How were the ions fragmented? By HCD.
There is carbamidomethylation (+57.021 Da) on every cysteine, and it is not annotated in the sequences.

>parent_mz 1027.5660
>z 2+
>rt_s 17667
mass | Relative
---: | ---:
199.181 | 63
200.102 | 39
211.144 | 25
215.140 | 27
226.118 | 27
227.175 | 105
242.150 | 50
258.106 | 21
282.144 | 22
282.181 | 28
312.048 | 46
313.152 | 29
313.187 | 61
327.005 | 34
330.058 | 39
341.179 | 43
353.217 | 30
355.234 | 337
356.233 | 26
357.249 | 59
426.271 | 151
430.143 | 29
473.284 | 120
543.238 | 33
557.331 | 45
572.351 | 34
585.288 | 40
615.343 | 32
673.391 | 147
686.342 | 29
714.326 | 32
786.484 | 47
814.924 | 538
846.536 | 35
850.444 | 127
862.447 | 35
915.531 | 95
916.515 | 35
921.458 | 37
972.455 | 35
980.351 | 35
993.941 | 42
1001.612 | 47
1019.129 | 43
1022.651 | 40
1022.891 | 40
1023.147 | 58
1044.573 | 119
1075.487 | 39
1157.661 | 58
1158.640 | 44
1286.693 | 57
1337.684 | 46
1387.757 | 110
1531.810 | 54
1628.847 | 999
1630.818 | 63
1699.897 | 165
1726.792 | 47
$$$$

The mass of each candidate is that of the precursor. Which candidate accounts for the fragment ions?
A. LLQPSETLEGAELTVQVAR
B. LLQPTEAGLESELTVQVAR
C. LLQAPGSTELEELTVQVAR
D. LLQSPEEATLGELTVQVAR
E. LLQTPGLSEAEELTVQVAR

Choice C, LLQAPGSTELEELTVQVAR.

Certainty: 0.99
Fragment ions: 199.181 a2, 200.102 int(QA), 215.140 int(LT), 226.118 int(APG), 227.175 b2, 242.150 int(LQ), 313.152 int(APGS), 313.187 int(LQA), 355.234 b3, 426.271 b4, 473.284 y4, 572.351 y5, 585.288 int(PGSTEL), 673.391 y6, 786.484 y7, 814.924 y15^2+, 850.444 y16^2+, 915.531 y8, 1044.573 y9, 1157.661 y10, 1286.693 y11, 1387.757 y12, 1531.810 y14, 1628.847 y15, 1699.897 y16